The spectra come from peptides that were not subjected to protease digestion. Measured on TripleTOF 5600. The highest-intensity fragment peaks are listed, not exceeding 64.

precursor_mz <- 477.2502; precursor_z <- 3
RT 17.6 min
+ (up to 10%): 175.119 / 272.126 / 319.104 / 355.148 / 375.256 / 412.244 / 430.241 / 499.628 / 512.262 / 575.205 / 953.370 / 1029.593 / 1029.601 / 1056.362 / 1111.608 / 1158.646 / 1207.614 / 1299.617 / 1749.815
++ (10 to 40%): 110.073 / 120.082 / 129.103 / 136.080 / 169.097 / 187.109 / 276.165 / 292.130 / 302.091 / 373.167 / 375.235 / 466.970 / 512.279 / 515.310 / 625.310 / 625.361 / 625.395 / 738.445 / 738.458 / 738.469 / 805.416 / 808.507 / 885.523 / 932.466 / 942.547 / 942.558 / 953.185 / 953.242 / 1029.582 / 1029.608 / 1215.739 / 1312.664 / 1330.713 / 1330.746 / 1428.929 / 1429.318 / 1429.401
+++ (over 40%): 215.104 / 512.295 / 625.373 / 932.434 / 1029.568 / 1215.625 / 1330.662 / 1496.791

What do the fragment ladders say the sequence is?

The precursor ion (m/z 477.2502, charge 3+) has a neutral mass of 1428.729 Da.

y-ion ladder, read starting at the C-terminus, from H2O plus a proton (19.018):
y1 175.119: +156.101 = R
y2 276.165: +101.046 = T
y3 375.235: +99.070 = V
y4 512.295: +137.060 = H
y5 625.373: +113.078 = L/I
y6 738.458: +113.085 = L/I
y7 885.523: +147.065 = F
y8 942.547: +57.024 = G
y9 1029.582: +87.035 = S
y 1330.662: +301.080 = a stretch that the mass alone does not identify
Gap between the last y ion and the whole peptide (MH+): 99.07 = V

With a proton (1.007) as the starting point, the b ladder from the N-terminus reads:
b2 215.104: +214.097 = a gap that may be D + V (this step gives no order)
b3 272.126: +57.022 = G

The complement of y 1330.662 lies 115.02 from b 215.104: D
The complement of y 1029.582 lies 129.04 from b 272.126: E

The sequence assigned to this spectrum is VDGESGFLLHVTR, and its computed mass is 1428.736 Da. The steps do not tell L from I, so the letters chosen there are not shown by the ladders.

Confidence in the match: 0.99
Ion assignments:
175.119,y1
276.165,y2
375.235,y3
512.295,y4
625.373,y5
738.458,y6
885.523,y7
942.547,y8
1029.582,y9
1158.646,y10
1215.625,y11
1330.662,y12
215.104,b2
272.126,b3
1312.664,y12-H2O
187.109,a2
292.130,internal SGF
110.073,Imm-H
120.082,Imm-F